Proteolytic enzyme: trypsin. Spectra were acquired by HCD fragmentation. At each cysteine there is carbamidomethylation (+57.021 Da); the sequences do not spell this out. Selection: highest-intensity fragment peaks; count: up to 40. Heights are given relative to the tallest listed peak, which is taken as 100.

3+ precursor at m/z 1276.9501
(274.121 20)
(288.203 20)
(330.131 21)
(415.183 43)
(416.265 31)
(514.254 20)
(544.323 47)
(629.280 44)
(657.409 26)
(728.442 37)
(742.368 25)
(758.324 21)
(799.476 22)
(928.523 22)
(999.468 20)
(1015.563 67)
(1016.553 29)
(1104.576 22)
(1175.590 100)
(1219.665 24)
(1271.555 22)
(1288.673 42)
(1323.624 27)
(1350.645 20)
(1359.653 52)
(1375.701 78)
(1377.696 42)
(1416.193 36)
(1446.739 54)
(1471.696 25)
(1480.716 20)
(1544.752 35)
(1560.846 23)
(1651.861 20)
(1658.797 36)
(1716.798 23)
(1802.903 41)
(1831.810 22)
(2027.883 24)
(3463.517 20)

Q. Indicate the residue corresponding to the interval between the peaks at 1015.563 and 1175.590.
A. The spacing comes out at 160.027. That corresponds to cysteine (C) with carbamidomethylation, residue mass 160.031.

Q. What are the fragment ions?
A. 288.20 = y2, 416.27 = y3, 544.32 = y4, 657.41 = y5, 728.44 = y6, 799.48 = y7, 928.52 = y8, 1015.56 = y9, 1175.59 = y10, 1288.67 = y11, 1375.70 = y12, 1446.74 = y13, 1802.90 = y17, 1323.62 = y24++, 415.18 = b4, 514.25 = b5, 629.28 = b6, 742.37 = b7, 999.47 = b9, 1350.65 = y25-NH3++, 274.12 = LC internal, 330.13 = DDV internal

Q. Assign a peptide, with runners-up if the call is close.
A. LADDVDLEQIANECHGFVGADLASLCSEAALQQIR, probability 0.99

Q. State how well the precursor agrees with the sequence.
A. Against the calculated m/z of 1276.9438, the error is +5.0 ppm.

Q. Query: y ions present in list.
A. y2, y3, y4, y5, y6, y7, y8, y9, y10, y11, y12, y13, y17 and y24.

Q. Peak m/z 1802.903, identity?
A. Peak at m/z 1802.903, assigned y17: the last 17 residues (GADLASLCSEAALQQIR), charge 1+.